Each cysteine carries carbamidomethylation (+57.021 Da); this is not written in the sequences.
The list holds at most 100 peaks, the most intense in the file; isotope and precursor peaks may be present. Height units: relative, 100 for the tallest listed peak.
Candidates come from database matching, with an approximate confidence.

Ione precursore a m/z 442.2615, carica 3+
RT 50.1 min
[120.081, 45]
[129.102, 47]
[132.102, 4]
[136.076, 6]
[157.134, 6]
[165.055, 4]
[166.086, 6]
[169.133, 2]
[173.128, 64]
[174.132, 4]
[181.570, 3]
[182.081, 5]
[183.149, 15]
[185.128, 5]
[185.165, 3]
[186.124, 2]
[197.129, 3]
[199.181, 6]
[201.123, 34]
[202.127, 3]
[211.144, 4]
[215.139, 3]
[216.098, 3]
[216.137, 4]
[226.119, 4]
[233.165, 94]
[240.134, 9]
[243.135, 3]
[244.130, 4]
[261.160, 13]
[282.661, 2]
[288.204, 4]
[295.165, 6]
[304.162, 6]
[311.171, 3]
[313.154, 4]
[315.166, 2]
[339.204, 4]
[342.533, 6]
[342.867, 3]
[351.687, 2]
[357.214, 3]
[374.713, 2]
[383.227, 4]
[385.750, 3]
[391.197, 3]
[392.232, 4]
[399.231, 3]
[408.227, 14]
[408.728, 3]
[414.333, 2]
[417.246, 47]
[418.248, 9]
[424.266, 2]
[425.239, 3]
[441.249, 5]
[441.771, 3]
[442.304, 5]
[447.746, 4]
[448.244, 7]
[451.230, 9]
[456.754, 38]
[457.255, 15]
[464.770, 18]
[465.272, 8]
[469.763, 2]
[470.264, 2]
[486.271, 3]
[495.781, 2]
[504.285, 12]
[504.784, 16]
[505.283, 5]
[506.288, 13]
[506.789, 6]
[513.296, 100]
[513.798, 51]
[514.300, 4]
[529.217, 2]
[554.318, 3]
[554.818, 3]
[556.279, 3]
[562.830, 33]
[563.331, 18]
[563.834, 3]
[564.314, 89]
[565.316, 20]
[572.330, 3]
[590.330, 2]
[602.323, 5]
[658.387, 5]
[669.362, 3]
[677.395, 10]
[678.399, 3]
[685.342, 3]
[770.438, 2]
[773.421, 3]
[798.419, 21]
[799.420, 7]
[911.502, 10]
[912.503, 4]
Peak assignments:
y1 +L	132.102
y3 +RE	417.246
y5 +GQ	602.323
y7++ +GR	408.227
y8++ +I	464.770
y9++ +P	513.296
y9+++	342.533
y10++ +V	562.830
b2 +SL	201.123
y2-H2O	243.135
y3-H2O	399.231
y7-NH3	798.419
y8-NH3	911.502
y9-NH3++	504.784
y10-NH3++	554.318
a2	173.128
int PIGR	424.266
a2 13C	174.132
b2 13C	202.127
y9+++ 13C	342.867
y7++ 13C	408.728
y3 13C	418.248
y8++ 13C	465.272
y9-NH3++ 13C	505.283
y9++ 13C	513.798
y9++ 13C2	514.300
y10-NH3++ 13C	554.818
y10++ 13C	563.331
y10++ 13C2	563.834
y7-NH3 13C	799.420
y8-NH3 13C	912.503
Candidate: SLVPIGRGQREL
Probability correct: 0.99
Mods: none | Calculated mass: 1323.7623 Da | Mass error: +0.3 ppm | Cleavages seen: 7 of 11 | Protein's organism: Homo sapiens | Cleavage: one end was not made by the enzyme

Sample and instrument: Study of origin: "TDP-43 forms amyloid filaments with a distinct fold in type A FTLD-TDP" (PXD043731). The sample comes from Homo sapiens. Protease: chymotrypsin. Instrument = Orbitrap Eclipse; fragmentation = HCD.